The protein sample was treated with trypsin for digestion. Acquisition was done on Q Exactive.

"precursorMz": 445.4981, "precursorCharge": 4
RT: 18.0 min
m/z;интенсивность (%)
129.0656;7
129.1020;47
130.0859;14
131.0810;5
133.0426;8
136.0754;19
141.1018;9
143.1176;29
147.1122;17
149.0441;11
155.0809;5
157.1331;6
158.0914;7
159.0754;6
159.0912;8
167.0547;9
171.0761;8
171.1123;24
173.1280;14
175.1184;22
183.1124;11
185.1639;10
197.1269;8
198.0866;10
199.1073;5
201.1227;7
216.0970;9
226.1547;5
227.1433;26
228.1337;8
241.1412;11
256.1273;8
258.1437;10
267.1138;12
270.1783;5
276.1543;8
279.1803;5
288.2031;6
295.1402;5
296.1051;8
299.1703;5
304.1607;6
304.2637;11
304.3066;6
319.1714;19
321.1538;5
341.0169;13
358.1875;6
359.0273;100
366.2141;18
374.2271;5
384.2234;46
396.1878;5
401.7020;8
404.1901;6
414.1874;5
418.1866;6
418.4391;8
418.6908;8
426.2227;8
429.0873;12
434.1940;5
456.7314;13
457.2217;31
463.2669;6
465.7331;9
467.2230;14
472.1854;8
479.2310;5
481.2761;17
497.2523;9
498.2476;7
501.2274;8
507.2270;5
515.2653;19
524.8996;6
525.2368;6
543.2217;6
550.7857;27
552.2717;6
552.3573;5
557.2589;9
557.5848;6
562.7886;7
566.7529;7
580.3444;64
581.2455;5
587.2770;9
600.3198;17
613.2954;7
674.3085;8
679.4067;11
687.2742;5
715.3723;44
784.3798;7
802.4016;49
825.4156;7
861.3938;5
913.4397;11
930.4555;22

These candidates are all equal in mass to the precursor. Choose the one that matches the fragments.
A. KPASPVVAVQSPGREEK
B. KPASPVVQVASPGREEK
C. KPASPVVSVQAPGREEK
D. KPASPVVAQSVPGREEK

A, sequence KPASPVVAVQSPGREEK. The counts of b and y ions that match are 17 for A, 14 for B, 12 for C and 13 for D.

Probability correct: 99%
Peak labels: [(129.1020, "y1-H2O"), (130.0859, "y1-NH3"), (147.1122, "y1"), (226.1547, "b2"), (241.1412, "b5²⁺"), (256.1273, "internal PAS"), (258.1437, "y2-H2O"), (270.1783, "internal VVA"), (276.1543, "y2"), (279.1803, "b3-H2O"), (299.1703, "internal AVQ"), (358.1875, "y6²⁺"), (366.2141, "b4-H2O"), (384.2234, "b4"), (401.7020, "y7²⁺"), (456.7314, "y8-H2O²⁺"), (457.2217, "y8-NH3²⁺"), (463.2669, "b5-H2O"), (465.7331, "y8²⁺"), (481.2761, "b5"), (515.2653, "y9²⁺"), (550.7857, "y10²⁺"), (580.3444, "b6"), (600.3198, "y11²⁺"), (679.4067, "b7"), (715.3723, "y6"), (784.3798, "y7-H2O"), (802.4016, "y7"), (913.4397, "y8-NH3"), (930.4555, "y8")]